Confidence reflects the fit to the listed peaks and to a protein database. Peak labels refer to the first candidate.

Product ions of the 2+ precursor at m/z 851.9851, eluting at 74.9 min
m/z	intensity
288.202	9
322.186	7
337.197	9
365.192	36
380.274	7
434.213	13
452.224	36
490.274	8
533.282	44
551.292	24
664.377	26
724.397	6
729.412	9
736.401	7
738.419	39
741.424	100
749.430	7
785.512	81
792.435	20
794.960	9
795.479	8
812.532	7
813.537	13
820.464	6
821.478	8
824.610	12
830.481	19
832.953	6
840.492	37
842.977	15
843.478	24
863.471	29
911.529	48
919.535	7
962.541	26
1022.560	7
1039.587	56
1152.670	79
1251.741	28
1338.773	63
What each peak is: 288.202: y2; 741.424: y6; 840.492: y7; 911.529: y8; 1039.587: y9; 1152.670: y10; 1251.741: y11; 1338.773: y12; 738.419: y13^2; 794.960: y14^2; 365.192: b3; 452.224: b4; 551.292: b5; 664.377: b6; 792.435: b7; 863.471: b8; 962.541: b9; 724.397: y6-NH3; 1022.560: y9-NH3; 729.412: y13-H2O^2; 434.213: b4-H2O; 533.282: b5-H2O; 337.197: a3; 842.977: p-H2O^2; 843.478: p-H2O^2 iso1
Interpretation: [Carbamyl]-ALHSVLQAVPLNELR, 99%
Formula: C75H127N23O22; Monoisotopic mass: 1701.9526 Da; Bonds covered: 10 of 14; Protein: 26S proteasome non-ATPase regulatory subunit 5 (PSMD5, Q16401); Neutral mass: 1701.956 Da

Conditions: The sample originates from Homo sapiens. Experimental condition: strain: BT-474; material: cultured breast cancer cells; extract: full proteome, hydrophilic strong anion exchange fractionation; fraction: 6. Peptides were produced with trypsin as the protease. Fragmentation: HCD.